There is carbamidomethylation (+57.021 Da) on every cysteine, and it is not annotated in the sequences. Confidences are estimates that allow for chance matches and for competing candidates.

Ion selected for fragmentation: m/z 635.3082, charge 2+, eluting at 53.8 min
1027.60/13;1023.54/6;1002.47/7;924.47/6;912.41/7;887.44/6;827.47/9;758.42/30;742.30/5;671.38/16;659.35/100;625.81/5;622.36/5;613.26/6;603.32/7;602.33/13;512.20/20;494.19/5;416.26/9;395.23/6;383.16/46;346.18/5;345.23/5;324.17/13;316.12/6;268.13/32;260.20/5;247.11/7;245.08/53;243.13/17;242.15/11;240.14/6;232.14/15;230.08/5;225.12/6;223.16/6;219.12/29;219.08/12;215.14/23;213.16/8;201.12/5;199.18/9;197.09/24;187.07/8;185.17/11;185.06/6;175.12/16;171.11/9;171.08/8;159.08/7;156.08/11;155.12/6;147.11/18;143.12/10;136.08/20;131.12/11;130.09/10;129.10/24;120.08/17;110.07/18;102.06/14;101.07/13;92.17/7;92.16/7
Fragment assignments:
175.12: y1 +R
232.14: y2 +G
345.23: y3 +L
416.26: y4 +A
659.35: y7 +GGE
758.42: y8 +V
197.09: b2 +VN(-17.03)
268.13: b3 +A
383.16: b4 +D
512.20: b5 +E
494.19: b5-H2O
240.14: a3
242.15: ALG internal
316.12: ADE internal
102.06: immonium E
Assignment: VN(-17.03)ADEVGGEALGR
Reliability: 0.75
Also possible: something unlisted (0.25)
Precursor neutral mass: 1268.602 Da

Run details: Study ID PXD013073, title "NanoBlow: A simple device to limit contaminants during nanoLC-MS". The specimen is from Mus musculus. The digestion used trypsin. The fragmentation method was HCD, and the measurements were made on Q Exactive.